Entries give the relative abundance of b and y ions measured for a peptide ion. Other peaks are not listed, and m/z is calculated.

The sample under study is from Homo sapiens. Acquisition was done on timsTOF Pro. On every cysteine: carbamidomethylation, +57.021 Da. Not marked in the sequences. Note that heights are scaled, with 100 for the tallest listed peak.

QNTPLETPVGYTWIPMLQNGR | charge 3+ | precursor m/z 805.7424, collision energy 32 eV
344.1565 73 b3
346.1833 33 y3
408.2133 100 y7 2+
464.7553 20 y8 2+
474.2419 29 y4
554.2933 47 b5
557.7949 57 y9 2+
587.3260 32 y5
683.3359 40 b6
718.3612 16 y12 2+
718.3665 42 y6
784.3835 39 b7
815.4193 78 y7
816.4218 73 y14 2+
881.4363 22 b8
928.5033 58 y8
988.0089 37 y17 2+
1036.5353 39 y18 2+
1037.5262 43 b10
1114.5826 39 y9
1200.5895 22 b11
1215.6302 30 y10

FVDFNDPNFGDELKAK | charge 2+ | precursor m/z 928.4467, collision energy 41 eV
247.1441 60 b2
346.2449 57 y3
362.1711 54 b3
588.3715 100 y5
623.2824 76 b5
738.3093 70 b6
760.4199 80 y7
907.4883 9 y8
1021.5313 87 y9
1118.5841 55 y10
1233.6110 27 y11
1494.7223 29 y13

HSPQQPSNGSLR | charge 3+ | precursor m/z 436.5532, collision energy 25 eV
225.0982 65 b2
365.6957 88 y7 2+
432.2565 72 y4
450.2096 63 b4
546.2994 56 y5
578.2681 83 b5
633.3315 63 y6
730.3842 74 y7
762.3529 63 b7
876.3959 27 b8
986.5014 100 y9

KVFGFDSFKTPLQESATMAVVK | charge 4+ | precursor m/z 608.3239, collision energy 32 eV
416.2867 65 y4
432.2605 54 b4
528.7793 26 b9 2+
547.3272 78 y5
579.3031 73 b10 2+
627.8295 100 b11 2+
648.3749 52 y6
687.8685 36 y13 2+
694.3559 62 b6
719.4120 49 y7
806.4440 81 y8
928.4564 65 b8

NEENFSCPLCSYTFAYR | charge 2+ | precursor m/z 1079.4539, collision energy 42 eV
244.0928 54 b2
487.1783 38 b4
556.2878 39 y4
634.2467 42 b5
657.3355 66 y5
820.3988 100 y6
907.4308 48 y7
1067.4615 25 y8
1091.4463 37 b9
1277.5983 54 y10
1437.6290 62 y11

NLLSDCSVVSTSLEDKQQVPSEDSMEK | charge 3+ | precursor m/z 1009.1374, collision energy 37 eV
228.1343 38 b2
341.2183 89 b3
428.2504 62 b4
543.2773 50 b5
703.3079 46 b6
760.8485 100 y13 2+
790.3400 23 b7
881.9118 63 y15 2+
922.3823 58 y8
925.4279 18 y16 2+
988.4768 15 b9
1002.9808 58 b18 2+
1019.4677 61 y18 2+
1021.4506 14 y9
1052.5150 65 b19 2+
1069.0020 58 y19 2+
1118.5361 6 y20 2+
1162.0521 38 y21 2+
1299.5809 7 y23 2+
1343.0969 57 y24 2+
1399.6389 21 y25 2+

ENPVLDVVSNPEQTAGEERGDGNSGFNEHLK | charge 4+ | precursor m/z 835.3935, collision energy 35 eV
244.0928 25 b2
260.1969 27 y2
341.1456 30 b3
394.2085 33 y6 2+
397.2558 21 y3
440.2140 26 b4
553.2980 41 b5
640.3413 31 y5
668.3250 22 b6
767.3934 33 b7
780.3635 39 y14 2+
844.8848 53 y15 2+
866.4618 16 b8
873.3955 35 y16 2+
908.9141 25 y17 2+
931.4632 25 y8
953.4938 18 b9
959.4379 37 y18 2+
1023.4672 100 y19 2+
1136.5149 68 y21 2+
1193.5364 16 y22 2+
1237.0524 54 y23 2+
1286.5865 20 y24 2+